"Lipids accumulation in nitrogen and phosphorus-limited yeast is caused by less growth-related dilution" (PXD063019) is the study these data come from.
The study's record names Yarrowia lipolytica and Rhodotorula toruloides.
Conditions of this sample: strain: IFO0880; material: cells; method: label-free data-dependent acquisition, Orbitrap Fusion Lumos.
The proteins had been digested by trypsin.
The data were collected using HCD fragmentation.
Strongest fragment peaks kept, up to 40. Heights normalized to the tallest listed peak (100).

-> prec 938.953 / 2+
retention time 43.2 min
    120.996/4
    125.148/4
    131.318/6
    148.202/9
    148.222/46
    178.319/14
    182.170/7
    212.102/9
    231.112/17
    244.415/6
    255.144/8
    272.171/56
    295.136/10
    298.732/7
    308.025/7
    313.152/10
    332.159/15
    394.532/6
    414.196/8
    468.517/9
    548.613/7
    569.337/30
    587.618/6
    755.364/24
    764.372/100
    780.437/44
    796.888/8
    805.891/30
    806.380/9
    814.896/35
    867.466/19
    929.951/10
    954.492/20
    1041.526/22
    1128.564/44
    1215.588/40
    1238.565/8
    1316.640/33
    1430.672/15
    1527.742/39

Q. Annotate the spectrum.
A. 272.171: y2; 569.337: y5; 780.437: y7; 867.466: y8; 954.492: y9; 1041.526: y10; 1128.564: y11; 1215.588: y12; 1316.640: y13; 1430.672: y14; 1527.742: y15; 764.372: y15(2+); 814.896: y16(2+); 255.144: y2-NH3; 755.364: y15-H2O(2+); 805.891: y16-H2O(2+); 806.380: y16-NH3(2+); 231.112: b2-H2O; 332.159: b3-H2O; 929.951: precursor-H2O(2+); 212.102: int PN; 313.152: int TPN; 414.196: int TTPN

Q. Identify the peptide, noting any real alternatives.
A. FTTPNTSSSSSPNPSIPR
Certainty: near certain
Not ruled out: none found